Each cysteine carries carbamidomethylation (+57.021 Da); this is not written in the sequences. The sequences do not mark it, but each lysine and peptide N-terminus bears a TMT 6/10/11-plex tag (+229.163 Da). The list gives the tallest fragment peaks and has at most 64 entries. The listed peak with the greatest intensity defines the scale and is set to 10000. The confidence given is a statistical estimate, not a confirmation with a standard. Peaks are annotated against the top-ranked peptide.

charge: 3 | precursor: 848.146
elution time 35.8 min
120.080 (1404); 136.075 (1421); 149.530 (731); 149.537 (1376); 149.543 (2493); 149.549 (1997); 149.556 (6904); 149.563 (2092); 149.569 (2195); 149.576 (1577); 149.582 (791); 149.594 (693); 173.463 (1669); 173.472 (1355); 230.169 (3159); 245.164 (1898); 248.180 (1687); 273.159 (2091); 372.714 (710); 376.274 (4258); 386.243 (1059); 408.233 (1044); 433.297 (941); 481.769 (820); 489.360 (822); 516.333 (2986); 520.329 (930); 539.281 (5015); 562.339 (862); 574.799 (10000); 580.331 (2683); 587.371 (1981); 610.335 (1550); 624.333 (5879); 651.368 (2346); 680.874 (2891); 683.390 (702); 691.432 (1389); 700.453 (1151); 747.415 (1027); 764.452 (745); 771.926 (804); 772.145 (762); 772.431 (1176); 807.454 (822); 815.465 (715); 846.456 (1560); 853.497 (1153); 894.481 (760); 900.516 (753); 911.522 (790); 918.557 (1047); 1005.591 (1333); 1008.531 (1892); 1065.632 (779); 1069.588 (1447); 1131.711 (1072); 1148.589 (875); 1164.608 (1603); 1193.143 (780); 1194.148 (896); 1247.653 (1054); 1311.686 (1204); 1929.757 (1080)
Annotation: 376.274 is y1, 580.331 is y3, 651.368 is y4, 764.452 is y5, 911.522 is y6, 1069.588 is y8, 372.714 is b4(2+), 815.465 is b5, 408.233 is b5(2+), 481.769 is b6(2+), 539.281 is b7(2+), 1148.589 is b8, 574.799 is b8(2+), 1247.653 is b9, 624.333 is b9(2+), 680.874 is b10(2+), 516.333 is y3-64, 587.371 is y4-64, 700.453 is y5-64, 918.557 is y7-64, 1005.591 is y8-64, 771.926 is b12-18(2+), 120.080 is Imm-F, 136.075 is Imm-Y, 230.169 is intact tag, 772.431 is b12-18(2+) isotope
Rank 1: LTHYAFDAVLLSAFLAGM[Oxidation]K - 90%
Mods: oxidation on M18
Chemical formula: C114[13C]8H190N24[15N]2O30S
Calculated mass: 2541.4071 Da
Explained intensity: 52%
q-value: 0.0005
Taxon: Chaetomium thermophilum

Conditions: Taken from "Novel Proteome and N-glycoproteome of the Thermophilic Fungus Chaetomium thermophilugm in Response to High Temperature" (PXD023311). The biological material was derived from Thermochaetoides thermophila. Recorded for this sample: strain: CGMCC 3.17990; material: mycelium; medium: CCM medium; time: 3 days growth; temperature: 30, 50 and 55 °C mixed in one TMT set; fraction: 18. Protease used: trypsin. Fragmentation: HCD; instrument: Q Exactive Plus.